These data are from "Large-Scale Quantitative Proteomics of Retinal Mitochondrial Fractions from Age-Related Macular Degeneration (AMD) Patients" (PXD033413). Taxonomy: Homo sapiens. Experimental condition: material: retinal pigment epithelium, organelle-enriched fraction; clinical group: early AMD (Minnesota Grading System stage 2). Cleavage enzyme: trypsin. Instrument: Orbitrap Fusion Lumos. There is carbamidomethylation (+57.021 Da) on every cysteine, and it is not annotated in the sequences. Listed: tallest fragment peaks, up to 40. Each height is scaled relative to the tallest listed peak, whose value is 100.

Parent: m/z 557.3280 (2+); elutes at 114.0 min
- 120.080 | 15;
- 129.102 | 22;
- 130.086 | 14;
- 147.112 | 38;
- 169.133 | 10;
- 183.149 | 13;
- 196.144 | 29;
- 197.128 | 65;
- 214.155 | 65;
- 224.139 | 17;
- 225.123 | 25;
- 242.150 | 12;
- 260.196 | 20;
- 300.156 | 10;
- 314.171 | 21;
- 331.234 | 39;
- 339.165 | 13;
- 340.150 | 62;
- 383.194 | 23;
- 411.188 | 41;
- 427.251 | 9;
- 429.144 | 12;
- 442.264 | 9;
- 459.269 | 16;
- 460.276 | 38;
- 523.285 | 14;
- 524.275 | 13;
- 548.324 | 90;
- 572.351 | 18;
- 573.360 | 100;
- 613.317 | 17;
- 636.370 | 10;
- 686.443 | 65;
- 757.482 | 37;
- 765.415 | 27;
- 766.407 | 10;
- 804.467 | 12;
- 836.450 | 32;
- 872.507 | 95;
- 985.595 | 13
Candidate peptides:
#1 QLDALLEALK (confidence 99%)
Modified residues: none
Intensity explained: 80%
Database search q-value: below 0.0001
From protein: Laminin subunit beta-2 (LAMB2, P55268)
Species: Homo sapiens
Fragment annotation:
147.112	y(1)
260.196	y(2)
331.234	y(3)
460.276	y(4)
573.360	y(5)
686.443	y(6)
757.482	y(7)
872.507	y(8)
985.595	y(9)
242.150	b(2)
129.102	y(1)-H2O
130.086	y(1)-NH3
442.264	y(4)-H2O
224.139	b(2)-H2O
225.123	b(2)-NH3
339.165	b(3)-H2O
340.150	b(3)-NH3
411.188	b(4)-NH3
523.285	b(5)-H2O
524.275	b(5)-NH3
636.370	b(6)-H2O
765.415	b(7)-H2O
836.450	b(8)-H2O
214.155	a(2)
548.324	precursor-H2O^2
300.156	LDA internal
314.171	LEA internal
427.251	ALLE internal